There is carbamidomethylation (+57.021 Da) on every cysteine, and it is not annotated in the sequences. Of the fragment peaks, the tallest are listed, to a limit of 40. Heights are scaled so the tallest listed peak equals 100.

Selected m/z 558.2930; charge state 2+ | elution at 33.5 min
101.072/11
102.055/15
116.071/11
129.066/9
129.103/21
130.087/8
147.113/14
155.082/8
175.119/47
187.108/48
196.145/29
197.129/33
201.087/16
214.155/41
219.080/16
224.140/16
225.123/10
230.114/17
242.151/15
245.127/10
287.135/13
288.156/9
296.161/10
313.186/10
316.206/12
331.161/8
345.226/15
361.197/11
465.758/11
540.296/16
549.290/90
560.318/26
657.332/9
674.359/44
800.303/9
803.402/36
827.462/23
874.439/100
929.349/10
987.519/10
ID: QLAENSQAVR, almost certain, 99%
Mods: none | Error: -1.5 ppm | Intensity explained: 62% | Bonds covered: 7 of 9 | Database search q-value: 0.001 | Organism: Gallus gallus | Measured neutral mass: 1114.571 Da
Peak identities:
101.072	a1+
102.055	immonium E
175.119	y1+
201.087	internal-AE
214.155	a2+
224.140	b2-H2O+
225.123	b2-NH3+
242.151	b2+
287.135	internal-SQA
296.161	b3-NH3+
313.186	b3+
345.226	y3+
549.290	p-H2O++
560.318	y5+
657.332	y6-NH3+
674.359	y6+
803.402	y7+
874.439	y8+
987.519	y9+

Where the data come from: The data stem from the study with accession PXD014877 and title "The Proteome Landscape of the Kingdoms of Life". Sample details: organism: Gallus gallus; fraction: high-pH fraction 7. The proteins were cleaved with trypsin. Acquisition: HCD on Q Exactive.